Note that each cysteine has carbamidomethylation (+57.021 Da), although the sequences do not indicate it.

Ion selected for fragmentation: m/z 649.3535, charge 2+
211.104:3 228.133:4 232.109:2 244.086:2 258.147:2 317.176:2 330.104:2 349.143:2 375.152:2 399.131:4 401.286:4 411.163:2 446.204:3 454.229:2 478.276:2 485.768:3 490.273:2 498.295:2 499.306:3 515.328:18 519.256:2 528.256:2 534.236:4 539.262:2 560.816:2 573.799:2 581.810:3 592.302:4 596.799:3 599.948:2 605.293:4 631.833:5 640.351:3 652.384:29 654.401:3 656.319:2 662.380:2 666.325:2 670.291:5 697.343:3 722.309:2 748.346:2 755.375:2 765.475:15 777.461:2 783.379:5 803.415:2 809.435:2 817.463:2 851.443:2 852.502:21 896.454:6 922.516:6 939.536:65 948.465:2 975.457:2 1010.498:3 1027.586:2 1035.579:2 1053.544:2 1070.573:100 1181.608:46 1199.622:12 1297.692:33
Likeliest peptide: VQMSSLHNIIR, 0.99
Modifications: none; Explained intensity: 74%; Backbone bonds with an ion: 8 of 10; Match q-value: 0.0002; Protein match: Dynein axonemal heavy chain 8 (Dnah8, Q91XQ0); Protein positions: 1902-1912; Taxon: Mus musculus; Neutral mass: 1296.692 Da
Assignments: 1070.57 is y9; 939.54 is y8; 1181.61 is y10-NH3; 1297.69 is prec; 652.38 is y5; 852.50 is y7; 515.33 is y4; 765.48 is y6; 922.52 is y8-NH3; 783.38 is b7; 401.29 is y3; 228.13 is b2; 1010.50 is b9; 640.35 is prec-H2O++; 446.20 is b4; 1053.54 is y9-NH3; 478.28 is internal-LHNI

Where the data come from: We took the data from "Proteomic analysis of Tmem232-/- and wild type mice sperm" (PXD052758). Organism of origin: Mus musculus. Conditions of this sample: material: sperm from caudal epididymis; time: 8 weeks old; multiplexed genotypes: Tmem232 knockout and wild type. Proteins were subjected to digestion with trypsin. The mass spectrometer was timsTOF Pro. The software merged each recognised isotope cluster into one peak at charge 1.